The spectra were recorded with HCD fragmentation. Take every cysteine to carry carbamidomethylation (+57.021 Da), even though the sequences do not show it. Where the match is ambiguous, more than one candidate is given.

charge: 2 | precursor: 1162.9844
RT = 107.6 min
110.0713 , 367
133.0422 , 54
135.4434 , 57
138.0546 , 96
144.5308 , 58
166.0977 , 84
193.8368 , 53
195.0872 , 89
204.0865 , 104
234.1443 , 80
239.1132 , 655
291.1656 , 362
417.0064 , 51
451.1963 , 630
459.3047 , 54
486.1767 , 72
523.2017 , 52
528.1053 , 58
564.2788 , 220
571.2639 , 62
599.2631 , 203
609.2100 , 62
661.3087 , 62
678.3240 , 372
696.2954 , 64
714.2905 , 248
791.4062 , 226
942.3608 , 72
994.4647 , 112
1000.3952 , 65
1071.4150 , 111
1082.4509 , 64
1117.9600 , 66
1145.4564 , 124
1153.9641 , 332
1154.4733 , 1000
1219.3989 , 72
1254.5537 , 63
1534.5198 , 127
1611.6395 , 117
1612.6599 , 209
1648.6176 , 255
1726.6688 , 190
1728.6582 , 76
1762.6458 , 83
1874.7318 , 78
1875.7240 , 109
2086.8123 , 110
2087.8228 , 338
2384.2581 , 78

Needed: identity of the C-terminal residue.
Lysine, i.e. K.

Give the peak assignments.
234.1443 is y2+, 291.1656 is y3+, 451.1963 is y4+, 564.2788 is y5+, 678.3240 is y6+, 791.4062 is y7+, 1254.5537 is y11+, 1000.3952 is y17++, 2086.8123 is y18+, 239.1132 is b2+, 486.1767 is b4+, 599.2631 is b5+, 714.2905 is b6+, 942.3608 is b8+, 1071.4150 is b9+, 1874.7318 is b16+, 571.2639 is a5+, 1153.9641 is prec-H2O++, 1154.4733 is prec-NH3++, 110.0713 is Imm-H, 133.0422 is Imm-C(cam), 1875.7240 is b16+ iso1

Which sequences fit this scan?
* HTSCIDNNECTSDINLCGSK (99%)

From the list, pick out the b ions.
b2, b4, b5, b6, b8, b9 and b16.